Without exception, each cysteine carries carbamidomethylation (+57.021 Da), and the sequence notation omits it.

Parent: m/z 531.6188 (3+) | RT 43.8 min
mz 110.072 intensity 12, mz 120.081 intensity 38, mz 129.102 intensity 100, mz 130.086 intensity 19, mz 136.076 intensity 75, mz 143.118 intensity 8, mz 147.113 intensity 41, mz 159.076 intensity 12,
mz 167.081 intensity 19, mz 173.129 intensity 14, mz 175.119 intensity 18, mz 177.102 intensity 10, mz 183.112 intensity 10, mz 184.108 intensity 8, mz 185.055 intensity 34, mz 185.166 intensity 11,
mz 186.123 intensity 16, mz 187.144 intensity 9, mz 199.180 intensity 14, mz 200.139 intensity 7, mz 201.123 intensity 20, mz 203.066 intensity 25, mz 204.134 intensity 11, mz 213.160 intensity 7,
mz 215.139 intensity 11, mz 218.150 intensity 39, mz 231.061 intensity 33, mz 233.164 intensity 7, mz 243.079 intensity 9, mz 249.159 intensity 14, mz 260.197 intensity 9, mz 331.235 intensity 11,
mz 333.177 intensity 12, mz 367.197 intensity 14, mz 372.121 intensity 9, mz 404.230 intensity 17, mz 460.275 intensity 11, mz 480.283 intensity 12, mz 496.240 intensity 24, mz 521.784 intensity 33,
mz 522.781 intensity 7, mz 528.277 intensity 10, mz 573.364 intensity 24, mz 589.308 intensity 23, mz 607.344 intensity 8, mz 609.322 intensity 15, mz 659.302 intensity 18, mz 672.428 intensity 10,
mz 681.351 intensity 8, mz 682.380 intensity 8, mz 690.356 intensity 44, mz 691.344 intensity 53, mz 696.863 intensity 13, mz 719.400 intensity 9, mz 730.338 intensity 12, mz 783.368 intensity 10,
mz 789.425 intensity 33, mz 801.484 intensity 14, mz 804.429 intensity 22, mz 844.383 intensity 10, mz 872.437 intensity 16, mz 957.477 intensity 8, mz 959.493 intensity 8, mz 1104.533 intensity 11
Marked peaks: 147.113 = y1 +K; 218.150 = y2 +A; 404.230 = y3 +W; 589.308 = y5 +GQ; 690.356 = y6 +T; 789.425 = y7 +V; 528.277 = b5; 691.344 = b6 +Y; 804.429 = b7 +I; 129.102 = y1-H2O; 130.086 = y1-NH3; 200.139 = y2-H2O; 201.123 = y2-NH3; 136.076 = immonium Y
Candidate peptides:
#1 NKVADYIVTGQWAK - 99%
Modifications: none
Molecular formula: C73H113N19O21
Bond coverage: 8 of 13
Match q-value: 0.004
Stretches of unproven order: N1-D5, G10-Q11
Probable second peptide in the scan: DDAGKFLNAYYDAK/3 at m/z 530.92, with 231.061 = b2; 333.177 = y3; 496.240 = y4; 659.302 = y5; 730.338 = y6; 844.383 = y7; 1104.533 = y9

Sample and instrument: Digestion protease: trypsin.